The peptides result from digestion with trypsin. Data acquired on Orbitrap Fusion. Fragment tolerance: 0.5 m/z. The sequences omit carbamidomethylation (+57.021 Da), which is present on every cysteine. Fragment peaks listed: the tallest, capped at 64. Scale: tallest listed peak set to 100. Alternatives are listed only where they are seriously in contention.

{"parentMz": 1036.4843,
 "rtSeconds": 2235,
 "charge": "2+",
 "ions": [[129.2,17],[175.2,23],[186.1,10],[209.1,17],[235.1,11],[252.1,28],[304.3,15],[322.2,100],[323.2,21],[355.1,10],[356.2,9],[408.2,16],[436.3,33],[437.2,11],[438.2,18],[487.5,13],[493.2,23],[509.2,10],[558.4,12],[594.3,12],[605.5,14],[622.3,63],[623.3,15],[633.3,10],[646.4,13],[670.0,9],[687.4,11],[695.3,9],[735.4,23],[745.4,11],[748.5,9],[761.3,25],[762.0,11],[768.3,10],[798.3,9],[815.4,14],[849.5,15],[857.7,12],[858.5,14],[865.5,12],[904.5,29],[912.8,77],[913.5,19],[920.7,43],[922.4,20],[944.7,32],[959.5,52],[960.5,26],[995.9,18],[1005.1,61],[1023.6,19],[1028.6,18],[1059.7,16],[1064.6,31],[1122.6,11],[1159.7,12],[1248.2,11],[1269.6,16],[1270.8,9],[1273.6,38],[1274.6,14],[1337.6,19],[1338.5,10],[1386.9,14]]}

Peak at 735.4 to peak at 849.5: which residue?
Measured gap 114.1 versus residue mass 114.0: a match to asparagine (N).

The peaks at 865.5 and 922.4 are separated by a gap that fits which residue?
Delta = 56.9; match: glycine (G) (residue mass 57.0).

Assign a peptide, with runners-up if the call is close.
IAHNGEINTVTGNENWM(ox)R (confidence 95%)

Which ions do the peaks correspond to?
175.2 → y1
322.2 → y2 or b3
408.2 → a4
436.3 → b4
437.2 → b4 M+1
493.2 → b5
594.3 → a6
622.3 → y4 or b6
735.4 → b7
849.5 → b8
865.5 → y6
922.4 → y7
944.7 → y16++
1023.6 → y8
1122.6 → y9
1337.6 → y11
1338.5 → y11 M+1

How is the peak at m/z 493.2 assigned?
The identity of the m/z 493.2 peak is b5: the first 5 residues (IAHNG), charge 1+.

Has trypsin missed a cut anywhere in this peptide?
Zero.

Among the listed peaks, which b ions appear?
b4, b5, b7 and b8.